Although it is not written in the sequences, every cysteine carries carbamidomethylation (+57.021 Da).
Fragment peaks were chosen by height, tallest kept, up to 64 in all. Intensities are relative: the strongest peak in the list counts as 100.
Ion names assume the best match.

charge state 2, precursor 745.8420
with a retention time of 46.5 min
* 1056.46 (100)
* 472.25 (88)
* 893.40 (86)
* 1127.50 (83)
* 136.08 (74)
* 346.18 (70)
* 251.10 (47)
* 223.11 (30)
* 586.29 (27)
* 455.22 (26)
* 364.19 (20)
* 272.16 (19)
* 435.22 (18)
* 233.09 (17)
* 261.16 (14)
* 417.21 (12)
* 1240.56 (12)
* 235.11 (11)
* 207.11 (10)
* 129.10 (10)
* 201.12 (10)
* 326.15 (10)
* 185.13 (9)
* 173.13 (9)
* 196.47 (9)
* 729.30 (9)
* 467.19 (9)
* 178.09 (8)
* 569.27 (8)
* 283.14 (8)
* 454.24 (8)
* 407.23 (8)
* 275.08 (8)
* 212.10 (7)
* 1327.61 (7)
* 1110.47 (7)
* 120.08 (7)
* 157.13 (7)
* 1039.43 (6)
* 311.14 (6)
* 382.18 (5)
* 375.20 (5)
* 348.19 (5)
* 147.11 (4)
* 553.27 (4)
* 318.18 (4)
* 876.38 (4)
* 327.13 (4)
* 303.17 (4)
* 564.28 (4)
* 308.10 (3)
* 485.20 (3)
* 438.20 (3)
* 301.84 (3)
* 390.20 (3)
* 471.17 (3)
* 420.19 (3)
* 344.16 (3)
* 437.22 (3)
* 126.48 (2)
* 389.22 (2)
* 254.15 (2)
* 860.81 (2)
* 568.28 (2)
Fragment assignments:
- 147.11: y1 +K
- 261.16: y2 +N
- 375.20: y3 +N
- 472.25: y4 +P
- 586.29: y5 +N
- 893.40: y7 +FC
- 1056.46: y8 +Y
- 1127.50: y9 +A
- 1327.61: y11 +SI
- 251.10: b2 +YS
- 364.19: b3 +I
- 435.22: b4 +A
- 129.10: y1-H2O
- 454.24: y4-H2O
- 455.22: y4-NH3
- 569.27: y5-NH3
- 729.30: y6-NH3
- 1039.43: y8-NH3
- 1110.47: y9-NH3
- 233.09: b2-H2O
- 346.18: b3-H2O
- 417.21: b4-H2O
- 223.11: a2
- 407.23: a4
- 157.13: int. IA-CO
- 173.13: int. SI-CO
- 185.13: int. IA
- 201.12: int. SI
- 207.11: int. AY-CO
- 212.10: int. NP
- 235.11: int. AY
- 254.15: int. SIA-H2O
- 272.16: int. SIA
- 275.08: int. CN
- 283.14: int. YF-CO
- 308.10: int. FC
- 311.14: int. YF
- 326.15: int. NPN
- 348.19: int. IAY
- 382.18: int. AYF
- 471.17: int. YFC
- 120.08: F immonium
- 136.08: Y immonium
Rank 1: YSIAYFCNPNNK
Probability correct: 0.99
PTMs: only the fixed ones
Calculated monoisotopic mass: 1489.6660 Da
Backbone bonds with an ion: 10 of 11
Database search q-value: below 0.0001
Source protein: Fe2OG dioxygenase domain-containing protein (SMACR_02180, A0A8S8ZYS7)
Location: 287-298
Observed mass: 1489.669 Da

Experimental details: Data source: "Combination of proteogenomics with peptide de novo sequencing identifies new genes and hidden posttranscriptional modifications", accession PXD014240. Organism of origin: Sordaria macrospora. Digestion protease: trypsin.